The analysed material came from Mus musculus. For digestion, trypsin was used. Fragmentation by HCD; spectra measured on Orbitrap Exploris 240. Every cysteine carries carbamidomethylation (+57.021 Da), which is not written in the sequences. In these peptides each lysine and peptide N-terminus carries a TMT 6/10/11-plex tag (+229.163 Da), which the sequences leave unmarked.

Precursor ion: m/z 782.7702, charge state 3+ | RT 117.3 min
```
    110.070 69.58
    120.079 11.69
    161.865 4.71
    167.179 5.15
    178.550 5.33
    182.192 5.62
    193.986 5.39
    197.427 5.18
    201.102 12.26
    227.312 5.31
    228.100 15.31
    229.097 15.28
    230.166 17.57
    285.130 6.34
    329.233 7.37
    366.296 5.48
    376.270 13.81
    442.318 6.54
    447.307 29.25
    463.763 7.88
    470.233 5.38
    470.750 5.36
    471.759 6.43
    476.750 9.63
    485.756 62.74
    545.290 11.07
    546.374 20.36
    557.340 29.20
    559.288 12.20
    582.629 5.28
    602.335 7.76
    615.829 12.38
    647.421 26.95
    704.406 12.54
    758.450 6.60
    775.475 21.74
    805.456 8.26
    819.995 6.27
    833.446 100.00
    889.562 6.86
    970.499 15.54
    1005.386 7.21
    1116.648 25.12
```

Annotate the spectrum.
y1 +K = 376.270 | y2 +A = 447.307 | y3 +V = 546.374 | y4 +T = 647.421 | y5 +Q = 775.475 | y8 +PML = 1116.648 | b1 +V = 329.233 | b2 +L = 442.318 | b3 +D = 557.340 | b4 +F = 704.406 | b5 +E = 833.446 | b6 +H = 970.499 | b6^2 = 485.756 | b7^2 +F = 559.288 | b8^2 +L = 615.829 | y5-NH3 = 758.450 | b6-H2O^2 = 476.750 | a5 = 805.456 | internal PM-CO = 201.102 | internal PM = 229.097 | internal HF = 285.130 | internal PMLQ = 470.233 | immonium H = 110.070 | immonium F = 120.079 | cleaved tag = 230.166

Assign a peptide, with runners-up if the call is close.
VLDFEHFLPMLQTVAK
Probability correct: 99%

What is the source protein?
Myosin light polypeptide 6 (Myl6, Q60605), residues 64 to 79.

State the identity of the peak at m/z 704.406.
m/z 704.406 is identified as b4, representing the first 4 residues (VLDF), charge 1+.

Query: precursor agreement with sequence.
A theoretical m/z of 782.7814 puts the error at -14.3 ppm.

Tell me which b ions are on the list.
b1, b2, b3, b4, b5, b6, b7 and b8.